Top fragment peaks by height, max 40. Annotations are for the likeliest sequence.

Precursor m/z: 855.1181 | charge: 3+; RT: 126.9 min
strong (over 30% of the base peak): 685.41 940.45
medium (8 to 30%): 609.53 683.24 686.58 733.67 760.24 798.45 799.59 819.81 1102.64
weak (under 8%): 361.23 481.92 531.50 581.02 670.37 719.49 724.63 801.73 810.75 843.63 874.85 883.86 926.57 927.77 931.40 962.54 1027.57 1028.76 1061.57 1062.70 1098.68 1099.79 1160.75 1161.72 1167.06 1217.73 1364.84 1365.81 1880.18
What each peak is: y3 at 361.23, y6 at 685.41, y7 at 798.45, y8 at 926.57, y9 at 1027.57, y10 at 1098.68, b4 at 670.37, b6 at 962.54, b6(2+) at 481.92, b7 at 1061.57, b7(2+) at 531.50, b8 at 1160.75, b8(2+) at 581.02, b9 at 1217.73, b9(2+) at 609.53, b10 at 1364.84, b10(2+) at 683.24, b11(2+) at 733.67, b13(2+) at 819.81, b15(2+) at 940.45, b11-H2O(2+) at 724.63, b12-H2O(2+) at 760.24, y6 13C at 686.58, y7 13C at 799.59, y9 13C at 1028.76, b7 13C at 1062.70, y10 13C at 1099.79, b8 13C at 1161.72, b10 13C at 1365.81
Top candidate: [TMT6plex]-QSPQYEVVGFTATQIPNIEGR (high, 99%)
Elemental formula: C111[13C]4H180N29[15N]O36
Share of listed intensity explained: 86%
Backbone bonds with an ion: 12 of 20
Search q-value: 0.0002
From protein: Cobalamin synthesis protein P47K (PAPYR_6463, A0ABQ8UME8)
Residues: 586-606
Observed mass: 2562.332 Da
Residues whose order the peaks leave open: Q1-Q4, Y5-E6, P16-I18, E19-R21

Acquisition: The analysed material came from Paratrimastix pyriformis. Experimental condition: material: cells; tmt channels: differential centrifugation subcellular fractions (LOPIT). Digestion: trypsin. For these measurements the instrument was Orbitrap Fusion and fragmentation was done by CID. Fragment tolerance: 0.5 m/z.